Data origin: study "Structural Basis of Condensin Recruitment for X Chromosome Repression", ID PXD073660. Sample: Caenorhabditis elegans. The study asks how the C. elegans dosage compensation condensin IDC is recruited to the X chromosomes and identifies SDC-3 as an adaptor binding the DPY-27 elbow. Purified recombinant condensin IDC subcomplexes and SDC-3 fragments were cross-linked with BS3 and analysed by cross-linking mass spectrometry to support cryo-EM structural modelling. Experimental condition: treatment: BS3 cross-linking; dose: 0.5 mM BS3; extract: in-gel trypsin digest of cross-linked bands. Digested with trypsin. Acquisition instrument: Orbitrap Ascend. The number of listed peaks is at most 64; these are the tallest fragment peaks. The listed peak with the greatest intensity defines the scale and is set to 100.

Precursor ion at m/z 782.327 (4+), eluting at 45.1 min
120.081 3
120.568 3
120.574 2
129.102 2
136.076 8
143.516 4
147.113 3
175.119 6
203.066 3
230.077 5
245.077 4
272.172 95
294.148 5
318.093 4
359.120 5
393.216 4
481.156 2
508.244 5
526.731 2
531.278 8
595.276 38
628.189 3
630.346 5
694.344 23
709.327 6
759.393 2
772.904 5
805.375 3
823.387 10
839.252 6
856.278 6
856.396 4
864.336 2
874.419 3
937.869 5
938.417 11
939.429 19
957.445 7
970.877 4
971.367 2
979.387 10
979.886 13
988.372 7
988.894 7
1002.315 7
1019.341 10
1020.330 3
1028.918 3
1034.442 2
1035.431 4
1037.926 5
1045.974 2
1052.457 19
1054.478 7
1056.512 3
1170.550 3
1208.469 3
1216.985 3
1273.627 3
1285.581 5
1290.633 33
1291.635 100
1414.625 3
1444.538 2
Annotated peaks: 147.113 (y1) | 294.148 (y2) | 393.216 (y3) | 508.244 (y4) | 595.276 (y5) | 694.344 (y6) | 823.387 (y7) | 938.417 (y8) | 1052.457 (y9) | 526.731 (y9^2) | 1054.478 (y19^2) | 203.066 (b2) | 318.093 (b3) | 481.156 (b4) | 628.189 (b5) | 856.278 (b7) | 1019.341 (b8) | 1444.538 (b12) | 864.336 (b15^2) | 937.869 (b16^2) | 1037.926 (b18^2) | 1216.985 (b21^2) | 129.102 (y1-H2O) | 531.278 (y5-CH4SO) | 630.346 (y6-CH4SO) | 759.393 (y7-CH4SO) | 805.375 (y7-H2O) | 874.419 (y8-CH4SO) | 1034.442 (y9-H2O) | 1035.431 (y9-NH3) | 1045.974 (y19-NH3^2) | 839.252 (b7-NH3) | 1002.315 (b8-NH3) | 979.387 (b17-H2O^2) | 979.886 (b17-NH3^2) | 1028.918 (b18-H2O^2) | 1208.469 (b21-NH3^2) | 359.120 (internal-NDE) | 120.081 (imm(F)) | 136.076 (imm(Y))
Shortlist:
* SDDYM(ox)NNYPGDRPADFTVNDEVSDVM(ox)K: high, 99%
Modified residues: oxidation on M5 and oxidation on M26 | Calculated mass: 3125.2866 Da | Measured neutral mass: 3125.279 Da | Residues whose order the peaks leave open: S1-D2, P9-R12, P13-D15, T17-V18